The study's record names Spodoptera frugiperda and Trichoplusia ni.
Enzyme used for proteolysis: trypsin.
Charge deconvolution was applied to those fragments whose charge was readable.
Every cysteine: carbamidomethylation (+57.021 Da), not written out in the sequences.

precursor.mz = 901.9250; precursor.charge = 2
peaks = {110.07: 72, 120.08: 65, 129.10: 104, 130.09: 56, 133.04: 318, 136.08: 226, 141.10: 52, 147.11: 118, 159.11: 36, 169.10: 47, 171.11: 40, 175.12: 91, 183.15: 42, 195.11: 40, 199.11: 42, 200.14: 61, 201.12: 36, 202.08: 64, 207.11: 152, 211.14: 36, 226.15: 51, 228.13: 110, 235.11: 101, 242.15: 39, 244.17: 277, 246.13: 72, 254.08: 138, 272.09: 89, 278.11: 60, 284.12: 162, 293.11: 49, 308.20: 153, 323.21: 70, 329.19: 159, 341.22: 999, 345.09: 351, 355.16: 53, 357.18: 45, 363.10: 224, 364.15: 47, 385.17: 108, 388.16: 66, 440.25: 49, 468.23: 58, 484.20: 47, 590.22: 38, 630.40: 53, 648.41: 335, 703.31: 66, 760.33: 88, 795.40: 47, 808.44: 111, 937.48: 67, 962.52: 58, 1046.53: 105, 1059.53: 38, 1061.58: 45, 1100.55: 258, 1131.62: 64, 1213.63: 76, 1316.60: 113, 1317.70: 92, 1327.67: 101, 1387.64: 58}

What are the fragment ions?
147.11: y1 +K
244.17: y2 +P
341.22: y3 +P
648.41: y6 +PPL
808.44: y7 +C
937.48: y8 +E
1100.55: y9 +Y
1213.63: y10 +I
1327.67: y11 +N
363.10: b3 +DSC
590.22: b5 +IN
703.31: b6 +I
129.10: y1-H2O
130.09: y1-NH3
226.15: y2-H2O
323.21: y3-H2O
345.09: b3-H2O
183.15: int(PL-CO)
195.11: int(PP)
200.14: int(IN-CO)
211.14: int(PL)
228.13: int(IN)
293.11: int(YE)
308.20: int(PPL)
388.16: int(CIN)
468.23: int(CPPL)
133.04: imm C(cam)
136.08: imm Y

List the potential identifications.
1. DSCINIYECPPLPPK 99%